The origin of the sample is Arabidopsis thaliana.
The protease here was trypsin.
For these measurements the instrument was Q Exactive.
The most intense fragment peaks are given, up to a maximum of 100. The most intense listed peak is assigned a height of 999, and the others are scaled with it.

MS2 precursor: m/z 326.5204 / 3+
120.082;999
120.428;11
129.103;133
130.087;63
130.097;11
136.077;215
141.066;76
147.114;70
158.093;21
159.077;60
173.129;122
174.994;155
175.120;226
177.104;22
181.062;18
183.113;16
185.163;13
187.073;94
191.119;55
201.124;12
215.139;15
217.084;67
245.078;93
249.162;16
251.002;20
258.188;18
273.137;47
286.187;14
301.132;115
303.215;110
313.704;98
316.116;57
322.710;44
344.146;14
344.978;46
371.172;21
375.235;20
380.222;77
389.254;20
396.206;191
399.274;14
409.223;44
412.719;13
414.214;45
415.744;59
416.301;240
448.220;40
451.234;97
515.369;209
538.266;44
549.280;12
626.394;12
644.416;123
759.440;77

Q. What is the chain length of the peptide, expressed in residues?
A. It contains 8 residues.

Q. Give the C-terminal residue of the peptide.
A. That is arginine (R).

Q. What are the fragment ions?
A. immonium F (120.082), y1-NH3 (158.093), int. AD-CO (159.077), y1 (175.120), int. AD (187.073), a2 (191.119), int. DE-CO (217.084), int. DE (245.078), y4++ (258.188), y2-NH3 (286.187), y2 (303.215), y5-H2O++ (313.704), int. ADE (316.116), y5++ (322.710), int. DEV (344.146), y6++ (380.222), y3-NH3 (399.274), y7++ (415.744), y3 (416.301), y4 (515.369), y5 (644.416), y6 (759.440)

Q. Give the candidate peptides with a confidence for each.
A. FADEVLKR (0.99)

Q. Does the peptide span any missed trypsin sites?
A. Cleavage did not occur after K7; the total is 1.